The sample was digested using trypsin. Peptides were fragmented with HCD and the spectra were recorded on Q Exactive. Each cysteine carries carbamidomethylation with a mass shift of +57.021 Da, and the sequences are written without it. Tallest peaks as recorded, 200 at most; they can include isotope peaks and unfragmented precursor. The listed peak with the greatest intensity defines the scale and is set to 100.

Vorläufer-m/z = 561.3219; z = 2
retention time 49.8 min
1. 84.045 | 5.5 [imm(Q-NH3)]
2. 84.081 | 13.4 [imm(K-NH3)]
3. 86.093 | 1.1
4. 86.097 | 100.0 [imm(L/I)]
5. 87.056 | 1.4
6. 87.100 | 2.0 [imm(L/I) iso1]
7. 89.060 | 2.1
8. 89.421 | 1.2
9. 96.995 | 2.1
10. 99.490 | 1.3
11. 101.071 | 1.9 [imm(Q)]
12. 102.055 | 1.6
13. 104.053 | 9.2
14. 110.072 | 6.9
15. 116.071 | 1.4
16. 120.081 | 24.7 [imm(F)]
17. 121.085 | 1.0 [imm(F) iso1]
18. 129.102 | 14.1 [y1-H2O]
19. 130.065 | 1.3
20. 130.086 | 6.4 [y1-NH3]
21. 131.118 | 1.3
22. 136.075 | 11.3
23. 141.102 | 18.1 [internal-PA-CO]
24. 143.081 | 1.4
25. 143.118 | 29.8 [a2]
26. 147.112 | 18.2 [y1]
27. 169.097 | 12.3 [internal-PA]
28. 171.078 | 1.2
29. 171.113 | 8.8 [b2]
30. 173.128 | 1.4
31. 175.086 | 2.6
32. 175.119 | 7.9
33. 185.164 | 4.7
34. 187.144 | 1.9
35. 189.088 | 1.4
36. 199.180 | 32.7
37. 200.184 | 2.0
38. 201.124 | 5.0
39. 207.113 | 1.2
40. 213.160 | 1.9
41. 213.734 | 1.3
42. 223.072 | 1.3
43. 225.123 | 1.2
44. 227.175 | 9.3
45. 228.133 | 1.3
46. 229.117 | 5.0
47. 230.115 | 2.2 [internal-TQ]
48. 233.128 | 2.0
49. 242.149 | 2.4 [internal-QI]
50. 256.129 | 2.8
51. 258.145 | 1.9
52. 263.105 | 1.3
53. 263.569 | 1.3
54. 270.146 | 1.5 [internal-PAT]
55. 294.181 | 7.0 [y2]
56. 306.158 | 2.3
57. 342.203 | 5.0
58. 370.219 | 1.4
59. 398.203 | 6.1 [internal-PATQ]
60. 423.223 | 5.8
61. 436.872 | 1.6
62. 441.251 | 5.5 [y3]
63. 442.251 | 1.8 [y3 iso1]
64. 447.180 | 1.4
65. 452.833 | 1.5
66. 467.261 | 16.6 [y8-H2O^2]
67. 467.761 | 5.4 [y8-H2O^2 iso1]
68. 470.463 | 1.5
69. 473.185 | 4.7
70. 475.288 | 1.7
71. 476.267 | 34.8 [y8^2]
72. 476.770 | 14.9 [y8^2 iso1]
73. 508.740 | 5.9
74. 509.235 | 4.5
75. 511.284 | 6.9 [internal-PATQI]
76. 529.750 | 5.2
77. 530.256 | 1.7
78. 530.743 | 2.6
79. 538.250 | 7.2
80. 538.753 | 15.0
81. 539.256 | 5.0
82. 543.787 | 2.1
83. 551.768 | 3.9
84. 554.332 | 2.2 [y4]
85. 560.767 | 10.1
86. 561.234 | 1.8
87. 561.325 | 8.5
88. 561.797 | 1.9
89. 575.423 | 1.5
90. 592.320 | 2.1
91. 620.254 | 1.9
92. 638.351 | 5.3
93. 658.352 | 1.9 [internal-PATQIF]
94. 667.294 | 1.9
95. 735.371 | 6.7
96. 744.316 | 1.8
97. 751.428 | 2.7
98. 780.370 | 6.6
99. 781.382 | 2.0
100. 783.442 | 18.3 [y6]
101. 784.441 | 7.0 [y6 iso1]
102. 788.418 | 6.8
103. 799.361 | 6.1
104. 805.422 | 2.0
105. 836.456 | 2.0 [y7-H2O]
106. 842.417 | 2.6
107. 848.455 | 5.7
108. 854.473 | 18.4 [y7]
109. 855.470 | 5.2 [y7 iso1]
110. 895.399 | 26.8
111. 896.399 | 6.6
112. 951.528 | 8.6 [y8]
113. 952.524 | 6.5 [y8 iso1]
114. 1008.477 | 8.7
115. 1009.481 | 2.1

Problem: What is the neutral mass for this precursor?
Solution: With 1.00728 as the proton mass, (m/z − 1.00728) × 2 = 1120.629 Da.

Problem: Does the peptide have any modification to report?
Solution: None.

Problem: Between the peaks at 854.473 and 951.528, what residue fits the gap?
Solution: gap=97.055; residue=proline (P); residue mass=97.053

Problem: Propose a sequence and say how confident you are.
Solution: AVPATQIFFK
Est. probability: 0.99
Apparently also in the isolation window: ILDLEDFEK (2+), giving b2 227.175, b3 342.203, y3 423.223, y4 538.250, y5 667.294, y7 895.399